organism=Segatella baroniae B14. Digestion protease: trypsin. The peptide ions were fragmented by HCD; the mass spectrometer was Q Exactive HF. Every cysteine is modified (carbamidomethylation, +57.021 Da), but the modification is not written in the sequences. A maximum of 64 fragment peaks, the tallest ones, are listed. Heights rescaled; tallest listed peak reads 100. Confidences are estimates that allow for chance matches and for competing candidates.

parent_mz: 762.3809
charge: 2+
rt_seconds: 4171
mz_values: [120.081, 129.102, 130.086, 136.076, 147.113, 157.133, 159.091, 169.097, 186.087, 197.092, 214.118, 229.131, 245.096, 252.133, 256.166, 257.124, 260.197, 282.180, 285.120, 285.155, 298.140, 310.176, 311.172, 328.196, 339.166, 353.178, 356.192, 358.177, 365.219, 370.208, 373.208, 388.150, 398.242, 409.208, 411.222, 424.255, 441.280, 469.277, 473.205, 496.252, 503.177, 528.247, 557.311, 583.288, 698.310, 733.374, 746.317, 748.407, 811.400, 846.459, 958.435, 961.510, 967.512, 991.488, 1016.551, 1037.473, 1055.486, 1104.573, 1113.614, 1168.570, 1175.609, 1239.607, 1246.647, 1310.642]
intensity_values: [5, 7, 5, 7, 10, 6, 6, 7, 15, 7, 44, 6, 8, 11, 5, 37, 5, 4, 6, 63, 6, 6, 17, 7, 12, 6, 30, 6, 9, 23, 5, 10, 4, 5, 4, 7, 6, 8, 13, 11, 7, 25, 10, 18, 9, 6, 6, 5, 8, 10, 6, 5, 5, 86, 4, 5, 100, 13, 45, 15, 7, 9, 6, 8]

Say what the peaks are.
{"y_1 +K": 147.113, "y_2 +Y": 310.176, "y_3 +W": 496.252, "y_4 +S": 583.288, "y_5 +D": 698.310, "y_6 +I": 811.400, "y_7 +M[Oxidation]": 958.435, "y_8 +P": 1055.486, "y_8^2": 528.247, "y_9 +L": 1168.570, "y_10 +A": 1239.607, "y_11 +A": 1310.642, "b_2 +VN": 214.118, "b_3 +A": 285.155, "b_4 +A": 356.192, "b_5 +L": 469.277, "y_1-H2O": 129.102, "y_1-NH3": 130.086, "y_8-CH4SO": 991.488, "y_8-H2O": 1037.473, "y_9-CH4SO": 1104.573, "y_10-CH4SO": 1175.609, "y_11-CH4SO": 1246.647, "b_2-NH3": 197.092, "b_4-NH3": 339.166, "a_4": 328.196, "a_5": 441.280, "int. NA": 186.087, "int. PM[Oxidation]": 245.096, "int. AAL": 256.166, "int. NAA": 257.124, "int. ALP": 282.180, "int. LPM[Oxidation]": 358.177, "int. NAAL": 370.208, "int. PM[Oxidation]ID": 473.205, "int. PM[Oxidation]IDSW": 746.317, "imm Y": 136.076, "imm W": 159.091}

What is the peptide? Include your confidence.
VNAALPM[Oxidation]IDSWYK, high

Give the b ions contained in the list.
b2, b3, b4 and b5.

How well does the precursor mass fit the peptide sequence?
-1.2 ppm, based on a calculated m/z of 762.3818.

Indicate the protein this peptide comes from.
Endopeptidase PepO (pepO, D8DUH8), residues 640 to 652.

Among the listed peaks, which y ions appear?
y1, y2, y3, y4, y5, y6, y7, y8, y9, y10 and y11.